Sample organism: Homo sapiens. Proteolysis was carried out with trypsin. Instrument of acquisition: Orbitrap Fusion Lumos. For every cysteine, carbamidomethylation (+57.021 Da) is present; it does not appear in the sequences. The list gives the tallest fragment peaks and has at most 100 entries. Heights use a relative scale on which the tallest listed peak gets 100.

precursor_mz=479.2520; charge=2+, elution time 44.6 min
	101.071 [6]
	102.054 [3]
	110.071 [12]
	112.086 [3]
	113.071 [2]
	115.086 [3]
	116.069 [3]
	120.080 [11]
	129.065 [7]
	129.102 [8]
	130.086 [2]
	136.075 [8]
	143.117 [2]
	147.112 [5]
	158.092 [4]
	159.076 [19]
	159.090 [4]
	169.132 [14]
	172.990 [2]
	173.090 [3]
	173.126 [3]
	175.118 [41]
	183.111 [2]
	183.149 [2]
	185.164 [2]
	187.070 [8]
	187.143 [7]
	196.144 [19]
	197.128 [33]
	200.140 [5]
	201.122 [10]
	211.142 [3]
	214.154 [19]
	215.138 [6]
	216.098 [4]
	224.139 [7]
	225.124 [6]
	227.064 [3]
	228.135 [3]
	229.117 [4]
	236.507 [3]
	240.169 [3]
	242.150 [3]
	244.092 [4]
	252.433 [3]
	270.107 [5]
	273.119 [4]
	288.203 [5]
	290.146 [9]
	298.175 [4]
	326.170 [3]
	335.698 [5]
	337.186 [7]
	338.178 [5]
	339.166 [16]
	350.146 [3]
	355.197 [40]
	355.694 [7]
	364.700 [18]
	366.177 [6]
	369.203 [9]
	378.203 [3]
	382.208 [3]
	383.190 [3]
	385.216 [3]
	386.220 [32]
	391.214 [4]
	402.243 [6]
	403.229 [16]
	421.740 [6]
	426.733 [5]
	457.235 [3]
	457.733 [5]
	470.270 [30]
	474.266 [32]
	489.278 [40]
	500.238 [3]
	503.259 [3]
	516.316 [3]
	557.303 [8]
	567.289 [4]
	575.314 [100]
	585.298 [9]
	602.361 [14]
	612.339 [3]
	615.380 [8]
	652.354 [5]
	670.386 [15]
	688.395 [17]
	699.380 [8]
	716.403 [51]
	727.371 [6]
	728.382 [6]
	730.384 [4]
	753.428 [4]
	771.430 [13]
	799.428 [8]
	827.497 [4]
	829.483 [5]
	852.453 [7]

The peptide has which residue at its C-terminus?
R = arginine.

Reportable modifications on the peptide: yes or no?
Yes. To report: dehydration on T3.

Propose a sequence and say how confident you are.
DAT(-h2o)LTALDR (85%)

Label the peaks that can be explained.
112.086: imm. R-NH3; 158.092: y1-NH3+; 159.076: a2+; 175.118: y1+; 187.070: b2+; 270.107: b3+; 273.119: y2-NH3+; 290.146: y2+; 298.175: int(T(-h2o)LT); 335.698: y6-H2O++; 355.197: a4+; 383.190: b4+; 385.216: y3-H2O+; 386.220: y7++; 403.229: y3+; 421.740: y8++; 457.235: y4-NH3+; 474.266: y4+; 557.303: y5-H2O+; 575.314: y5+; 670.386: y6-H2O+; 688.395: y6+; 753.428: y7-H2O+; 771.430: y7+

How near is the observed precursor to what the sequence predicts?
Referenced to the computed m/z of 479.2536, the error is -3.4 ppm.

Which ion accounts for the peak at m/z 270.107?
Ion: b3+. m/z: 270.107. Corresponds to the first 3 residues (DAT), charge 1+.

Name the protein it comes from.
Trifunctional enzyme subunit alpha, mitochondrial (HADHA, P40939), residues 391 to 399.

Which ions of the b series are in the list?
b2, b3 and b4.